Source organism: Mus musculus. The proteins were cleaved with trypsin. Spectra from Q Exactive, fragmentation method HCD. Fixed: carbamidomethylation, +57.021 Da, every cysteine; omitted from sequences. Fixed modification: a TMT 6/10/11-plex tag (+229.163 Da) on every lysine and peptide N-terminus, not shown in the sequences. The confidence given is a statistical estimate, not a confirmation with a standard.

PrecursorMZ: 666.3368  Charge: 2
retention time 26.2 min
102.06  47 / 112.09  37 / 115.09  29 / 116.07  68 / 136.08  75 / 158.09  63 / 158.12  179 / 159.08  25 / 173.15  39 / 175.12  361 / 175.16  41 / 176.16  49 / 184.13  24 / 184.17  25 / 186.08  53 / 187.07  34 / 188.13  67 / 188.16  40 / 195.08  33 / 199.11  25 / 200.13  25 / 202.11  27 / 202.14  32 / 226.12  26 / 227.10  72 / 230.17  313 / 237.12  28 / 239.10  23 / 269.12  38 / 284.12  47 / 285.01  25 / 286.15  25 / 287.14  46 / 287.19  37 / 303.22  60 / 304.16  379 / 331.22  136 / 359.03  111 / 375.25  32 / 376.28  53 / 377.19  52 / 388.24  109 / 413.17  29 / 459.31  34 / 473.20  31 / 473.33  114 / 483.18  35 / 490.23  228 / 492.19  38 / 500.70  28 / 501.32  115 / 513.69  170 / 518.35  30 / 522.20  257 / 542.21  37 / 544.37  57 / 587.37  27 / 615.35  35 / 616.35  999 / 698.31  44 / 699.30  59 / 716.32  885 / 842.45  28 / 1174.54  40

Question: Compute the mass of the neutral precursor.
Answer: It is 1330.659 Da, since (m/z − 1.00728) × 2 gives that value.

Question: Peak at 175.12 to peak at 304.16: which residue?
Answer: The step is 129.04; glutamate (E) has residue mass 129.04 and matches it.

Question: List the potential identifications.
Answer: TGLDPEGEER (prob. 99%)

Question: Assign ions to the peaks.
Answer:
175.12 → y1+
304.16 → y2+
490.23 → y4+
716.32 → y6+
331.22 → b1+
388.24 → b2+
501.32 → b3+
616.35 → b4+
842.45 → b6+
158.09 → y1-NH3+
286.15 → y2-H2O+
287.14 → y2-NH3+
473.20 → y4-NH3+
698.31 → y6-H2O+
699.30 → y6-NH3+
303.22 → a1+
473.33 → a3+
159.08 → internal EG-CO
187.07 → internal EG
199.11 → internal PE-CO
227.10 → internal PE
284.12 → internal PEG
413.17 → internal PEGE
542.21 → internal PEGEE
102.06 → Imm-E
112.09 → Imm-R-NH3
230.17 → intact tag

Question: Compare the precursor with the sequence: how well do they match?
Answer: The calculated value is m/z 666.3357, and the resulting error is +1.7 ppm.

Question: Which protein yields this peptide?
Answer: Acetylcholine receptor subunit beta (Chrnb1, P09690), residues 183 to 192.

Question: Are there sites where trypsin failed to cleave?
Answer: None were missed.